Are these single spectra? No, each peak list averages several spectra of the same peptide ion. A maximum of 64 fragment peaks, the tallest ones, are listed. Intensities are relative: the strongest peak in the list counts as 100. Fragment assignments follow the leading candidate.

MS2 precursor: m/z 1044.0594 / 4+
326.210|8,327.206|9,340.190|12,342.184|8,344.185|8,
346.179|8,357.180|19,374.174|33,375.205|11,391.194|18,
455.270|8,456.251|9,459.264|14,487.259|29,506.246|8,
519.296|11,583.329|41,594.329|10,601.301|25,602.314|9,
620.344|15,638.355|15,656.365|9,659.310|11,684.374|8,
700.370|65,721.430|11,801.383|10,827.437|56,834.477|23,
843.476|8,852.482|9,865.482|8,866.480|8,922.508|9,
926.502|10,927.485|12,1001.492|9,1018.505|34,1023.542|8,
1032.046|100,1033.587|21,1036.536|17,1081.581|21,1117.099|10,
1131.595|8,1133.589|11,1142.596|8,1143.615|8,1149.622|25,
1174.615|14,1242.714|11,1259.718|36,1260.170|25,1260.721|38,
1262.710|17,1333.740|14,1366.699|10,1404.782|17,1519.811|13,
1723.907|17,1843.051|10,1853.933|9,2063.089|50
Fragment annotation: 327.21: internal LNV; 340.19: internal PIE; 357.18: internal GLDA; 374.17: b3; 375.21: internal NFL; 391.19: internal YLN; 459.26: a4; 487.26: b4; 601.30: b5; 602.31: b5 13C; 659.31: internal PIEGFD; 700.37: b6; 721.43: y6; 1018.51: b9; 1023.54: y19-NH3++; 1032.05: y19++; 1036.54: y9; 1081.58: y20++; 1117.10: y21++; 1131.60: b10; 1149.62: y10; 1174.62: y22++; 1262.71: y11; 1333.74: y12; 1404.78: y13; 1519.81: y14; 1723.91: y16; 2063.09: y19
Shortlist:
- Q(-17.03)VYLNVGNFLLGVAALGLDAVPIEGFDAAILDAEFGLKEK, probability 90%
Share of listed intensity explained: 55%
Bond coverage: 18 of 39
Source protein: Oxygen-insensitive NAD(P)H nitroreductase (nfsB, P38489)
Organism: Escherichia coli
Stretches of unproven order: Q1-Y3, G7-F9, L11-L18, P22-E24, G25-F26, D32-E34, F35-K40

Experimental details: The sample material stems from Escherichia coli. Spectra were acquired by HCD fragmentation.